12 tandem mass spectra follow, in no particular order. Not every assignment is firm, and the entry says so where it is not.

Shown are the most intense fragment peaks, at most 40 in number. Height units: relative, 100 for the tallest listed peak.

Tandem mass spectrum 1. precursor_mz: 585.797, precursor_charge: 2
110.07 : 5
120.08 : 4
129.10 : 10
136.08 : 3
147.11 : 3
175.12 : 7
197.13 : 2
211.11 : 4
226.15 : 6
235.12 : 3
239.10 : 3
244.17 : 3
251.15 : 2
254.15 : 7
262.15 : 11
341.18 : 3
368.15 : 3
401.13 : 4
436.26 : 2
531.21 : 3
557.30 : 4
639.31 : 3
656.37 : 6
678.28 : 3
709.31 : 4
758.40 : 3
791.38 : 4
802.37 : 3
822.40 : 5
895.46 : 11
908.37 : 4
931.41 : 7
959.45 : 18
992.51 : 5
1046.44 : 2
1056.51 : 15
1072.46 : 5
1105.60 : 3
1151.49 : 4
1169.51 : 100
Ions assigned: 110.07 (immonium H) | 175.12 (y1) | 709.31 (y5) | 758.40 (y6-CH4SO) | 822.40 (y6) | 895.46 (y7-CH4SO) | 959.45 (y7) | 992.51 (y8-CH4SO) | 1056.51 (y8)
Best match: IPHIC(+57.02)NM(+15.99)LR isolated at M+1
Conf.: probable
Matched intensity: 25%

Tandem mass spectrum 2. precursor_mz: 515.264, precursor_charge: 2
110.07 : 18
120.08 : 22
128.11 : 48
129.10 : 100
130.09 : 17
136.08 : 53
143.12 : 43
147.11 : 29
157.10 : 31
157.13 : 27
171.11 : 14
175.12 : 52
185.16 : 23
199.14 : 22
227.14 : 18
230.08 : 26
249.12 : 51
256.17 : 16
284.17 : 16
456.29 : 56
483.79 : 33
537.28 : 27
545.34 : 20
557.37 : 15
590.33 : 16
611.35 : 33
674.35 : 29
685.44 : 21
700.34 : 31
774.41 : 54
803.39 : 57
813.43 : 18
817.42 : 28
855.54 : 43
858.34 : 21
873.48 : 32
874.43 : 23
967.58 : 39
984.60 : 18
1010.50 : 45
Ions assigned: 120.08 (immonium F) | 136.08 (immonium Y) | 175.12 (y1) | 537.28 (y4) | 700.34 (y5) | 813.43 (y6)
Best match: QSLYFQSR isolated at M+1
Conf.: favoured

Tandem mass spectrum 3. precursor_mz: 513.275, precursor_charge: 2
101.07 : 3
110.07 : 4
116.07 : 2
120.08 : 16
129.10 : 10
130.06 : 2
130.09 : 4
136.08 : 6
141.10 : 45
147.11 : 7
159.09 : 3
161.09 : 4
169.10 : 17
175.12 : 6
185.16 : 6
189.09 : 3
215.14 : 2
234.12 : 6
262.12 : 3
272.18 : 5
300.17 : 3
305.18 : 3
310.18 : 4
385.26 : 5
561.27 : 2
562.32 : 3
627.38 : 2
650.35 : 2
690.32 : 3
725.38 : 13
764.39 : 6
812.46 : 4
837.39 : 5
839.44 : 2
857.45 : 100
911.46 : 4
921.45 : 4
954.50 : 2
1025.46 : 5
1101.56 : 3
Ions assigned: 129.10 (y1-H2O) | 130.09 (y1-NH3) | 136.08 (immonium Y) | 147.11 (y1) | 159.09 (immonium W) | 272.18 (a2) | 300.17 (b2) | 305.18 (y3) | 562.32 (y6) | 725.38 (y7) | 911.46 (y8)
Best match: IWYSAVTGK isolated at M+1
Conf.: favoured

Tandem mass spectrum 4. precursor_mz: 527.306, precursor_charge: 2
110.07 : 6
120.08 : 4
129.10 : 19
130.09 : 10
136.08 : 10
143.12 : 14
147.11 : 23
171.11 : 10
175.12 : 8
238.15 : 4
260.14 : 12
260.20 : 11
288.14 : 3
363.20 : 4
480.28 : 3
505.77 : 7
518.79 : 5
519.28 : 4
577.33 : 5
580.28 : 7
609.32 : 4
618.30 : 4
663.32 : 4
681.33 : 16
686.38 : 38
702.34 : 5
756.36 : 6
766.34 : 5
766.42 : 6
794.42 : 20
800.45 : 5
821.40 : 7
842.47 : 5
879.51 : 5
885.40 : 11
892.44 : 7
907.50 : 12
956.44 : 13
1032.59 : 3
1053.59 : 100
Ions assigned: 129.10 (y1-H2O) | 130.09 (y1-NH3) | 147.11 (y1) | 260.20 (y2) | 518.79 (precursor-NH3(2+)) | 580.28 (b5) | 663.32 (b6-H2O) | 681.33 (b6) | 766.42 (a7) | 794.42 (b7) | 800.45 (y7) | 879.51 (a8) | 907.50 (b8)
Best match: (+26.02)-ARPNDTILK
Conf.: favoured

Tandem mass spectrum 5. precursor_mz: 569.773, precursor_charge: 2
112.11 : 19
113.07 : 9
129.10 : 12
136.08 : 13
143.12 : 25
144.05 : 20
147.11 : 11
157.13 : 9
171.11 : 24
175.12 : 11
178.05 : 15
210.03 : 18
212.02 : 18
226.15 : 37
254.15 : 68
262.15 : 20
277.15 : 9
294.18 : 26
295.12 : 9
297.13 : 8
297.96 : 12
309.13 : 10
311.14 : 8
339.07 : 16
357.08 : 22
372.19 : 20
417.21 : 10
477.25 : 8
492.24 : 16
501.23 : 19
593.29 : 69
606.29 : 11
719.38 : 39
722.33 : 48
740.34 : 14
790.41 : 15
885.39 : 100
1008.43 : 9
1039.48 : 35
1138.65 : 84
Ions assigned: 112.11 (a1) | 136.08 (immonium Y) | 175.12 (y1) | 226.15 (a2) | 254.15 (b2) | 262.15 (y2) | 417.21 (b3) | 492.24 (y4) | 593.29 (y5) | 722.33 (y6) | 885.39 (y7)
Best match: (+26.02)-LNYETTESR
Conf.: uncertain

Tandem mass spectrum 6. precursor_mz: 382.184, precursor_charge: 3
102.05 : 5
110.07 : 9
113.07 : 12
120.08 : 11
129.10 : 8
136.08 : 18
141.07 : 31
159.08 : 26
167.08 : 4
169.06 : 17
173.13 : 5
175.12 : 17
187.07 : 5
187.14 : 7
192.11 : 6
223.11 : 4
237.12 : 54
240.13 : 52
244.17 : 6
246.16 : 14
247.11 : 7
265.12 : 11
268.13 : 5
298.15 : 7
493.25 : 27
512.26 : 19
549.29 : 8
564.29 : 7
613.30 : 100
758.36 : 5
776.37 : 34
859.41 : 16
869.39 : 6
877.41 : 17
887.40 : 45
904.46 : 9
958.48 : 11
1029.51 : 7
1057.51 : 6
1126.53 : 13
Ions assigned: no assignments
Best match: no reliable match

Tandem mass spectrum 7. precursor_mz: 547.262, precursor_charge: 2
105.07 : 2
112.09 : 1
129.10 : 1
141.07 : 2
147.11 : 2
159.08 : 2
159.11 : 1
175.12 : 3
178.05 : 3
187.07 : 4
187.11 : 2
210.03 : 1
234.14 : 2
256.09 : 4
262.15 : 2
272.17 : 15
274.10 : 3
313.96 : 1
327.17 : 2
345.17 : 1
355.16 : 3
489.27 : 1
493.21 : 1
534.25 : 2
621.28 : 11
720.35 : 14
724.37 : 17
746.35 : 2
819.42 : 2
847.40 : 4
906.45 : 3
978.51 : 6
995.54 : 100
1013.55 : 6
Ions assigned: 129.10 (y1-H2O) | 147.11 (y1) | 159.08 (a2) | 187.07 (b2) | 234.14 (y2) | 256.09 (b3-H2O) | 274.10 (b3) | 355.16 (b4-H2O) | 534.25 (y6) | 621.28 (y7) | 720.35 (y8) | 819.42 (y9) | 906.45 (y10)
Best match: GESVVSGGADSK isolated at M+1
Conf.: secure
Matched intensity: 24%

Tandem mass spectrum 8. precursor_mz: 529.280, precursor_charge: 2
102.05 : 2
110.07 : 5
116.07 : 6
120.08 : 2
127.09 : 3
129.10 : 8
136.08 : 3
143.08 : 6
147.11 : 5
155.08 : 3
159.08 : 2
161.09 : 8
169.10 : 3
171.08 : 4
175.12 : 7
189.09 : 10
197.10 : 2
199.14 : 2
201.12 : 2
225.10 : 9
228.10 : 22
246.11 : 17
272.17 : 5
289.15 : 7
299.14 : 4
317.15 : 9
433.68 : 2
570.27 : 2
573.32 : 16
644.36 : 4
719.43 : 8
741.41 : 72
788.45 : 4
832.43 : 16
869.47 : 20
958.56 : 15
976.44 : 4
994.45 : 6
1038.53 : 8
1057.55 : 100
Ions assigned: 102.05 (immonium E) | 129.10 (y1-H2O) | 147.11 (y1) | 159.08 (TG internal) | 161.09 (a2) | 169.10 (AP internal) | 171.08 (b2-H2O) | 189.09 (b2) | 201.12 (TV internal) | 228.10 (b3-H2O) | 246.11 (b3) | 289.15 (a4) | 299.14 (b4-H2O) | 317.15 (b4) | 573.32 (y5) | 644.36 (y6) | 741.41 (y7) | 869.47 (y9) | 1057.55 (precursor)
Best match: STGAPAPETVK
Conf.: secure
Matched intensity: 73%

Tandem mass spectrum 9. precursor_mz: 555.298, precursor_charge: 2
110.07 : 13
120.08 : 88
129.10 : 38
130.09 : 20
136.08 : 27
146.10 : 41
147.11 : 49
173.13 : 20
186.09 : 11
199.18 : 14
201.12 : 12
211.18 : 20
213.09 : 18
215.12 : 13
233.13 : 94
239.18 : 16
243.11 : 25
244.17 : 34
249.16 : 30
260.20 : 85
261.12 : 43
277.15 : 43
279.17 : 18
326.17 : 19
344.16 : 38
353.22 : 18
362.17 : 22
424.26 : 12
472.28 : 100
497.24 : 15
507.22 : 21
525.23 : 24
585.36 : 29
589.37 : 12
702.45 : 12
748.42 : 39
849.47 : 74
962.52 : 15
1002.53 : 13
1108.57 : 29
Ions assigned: 120.08 (immonium F) | 129.10 (y1-H2O) | 130.09 (y1-NH3) | 136.08 (immonium Y) | 146.10 (a1) | 147.11 (y1) | 213.09 (PD internal) | 233.13 (a2) | 243.11 (b2-H2O) | 249.16 (YL-CO internal) | 260.20 (y2) | 261.12 (b2) | 277.15 (YL internal) | 326.17 (LPD internal) | 344.16 (b3-H2O) | 362.17 (b3) | 472.28 (y4) | 497.24 (a4) | 507.22 (b4-H2O) | 525.23 (b4) | 585.36 (y5) | 748.42 (y6) | 849.47 (y7)
Best match: (+26.02)-FSTYLPDIK
Conf.: favoured

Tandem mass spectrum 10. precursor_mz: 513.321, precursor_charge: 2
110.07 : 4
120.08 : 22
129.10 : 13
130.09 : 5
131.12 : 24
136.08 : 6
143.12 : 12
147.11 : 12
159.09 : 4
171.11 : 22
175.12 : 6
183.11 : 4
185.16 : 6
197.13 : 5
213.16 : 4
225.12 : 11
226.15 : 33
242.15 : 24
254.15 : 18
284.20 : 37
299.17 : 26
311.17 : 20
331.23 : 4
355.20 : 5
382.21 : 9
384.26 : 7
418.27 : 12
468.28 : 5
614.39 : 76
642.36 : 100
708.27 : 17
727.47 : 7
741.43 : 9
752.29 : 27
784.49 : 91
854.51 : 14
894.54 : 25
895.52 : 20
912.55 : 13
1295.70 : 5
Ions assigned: 129.10 (y1-H2O) | 130.09 (y1-NH3) | 143.12 (GL-CO internal) | 147.11 (y1) | 171.11 (GL internal) | 197.13 (PV internal) | 225.12 (b2-NH3) | 242.15 (b2) | 299.17 (b3) | 331.23 (y3) | 355.20 (PVSA internal) | 418.27 (y4) | 468.28 (PVSAL internal) | 614.39 (y6) | 727.47 (y7) | 784.49 (y8) | 894.54 (y9-H2O) | 895.52 (y9-NH3) | 912.55 (y9)
Best match: IQGLPVSALK
Conf.: favoured

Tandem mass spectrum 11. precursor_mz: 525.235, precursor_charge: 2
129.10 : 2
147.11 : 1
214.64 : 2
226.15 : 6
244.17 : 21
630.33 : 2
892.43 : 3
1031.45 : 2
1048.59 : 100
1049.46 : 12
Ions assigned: 630.33 (y5) | 892.43 (y7) | 1049.46 (precursor)
Best match: (+42.01)-DFDSDRPR
Conf.: outside chance

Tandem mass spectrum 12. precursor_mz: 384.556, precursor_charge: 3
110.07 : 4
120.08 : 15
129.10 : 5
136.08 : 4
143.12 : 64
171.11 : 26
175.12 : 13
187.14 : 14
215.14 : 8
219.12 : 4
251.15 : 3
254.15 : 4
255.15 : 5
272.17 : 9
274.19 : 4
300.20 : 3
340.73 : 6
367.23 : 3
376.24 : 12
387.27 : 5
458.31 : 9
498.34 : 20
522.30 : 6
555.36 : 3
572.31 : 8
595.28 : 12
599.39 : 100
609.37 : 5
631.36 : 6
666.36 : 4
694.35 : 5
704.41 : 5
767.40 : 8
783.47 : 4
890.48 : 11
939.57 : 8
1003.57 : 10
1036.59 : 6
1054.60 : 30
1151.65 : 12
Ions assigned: 175.12 (y1) | 274.19 (y2) | 387.27 (y3) | 458.31 (y4) | 595.28 (b5) | 666.36 (a6) | 694.35 (b6) | 783.47 (y7) | 939.57 (y8) | 1036.59 (y9-H2O) | 1054.60 (y9) | 1151.65 (precursor)
Best match: PDRPEVALVR
Conf.: secure
Matched intensity: 23%

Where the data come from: Organism: Nicotiana benthamiana. Protein digestion was performed with trypsin. Fragment peaks have been charge-reduced to 1+ wherever their charge could be determined.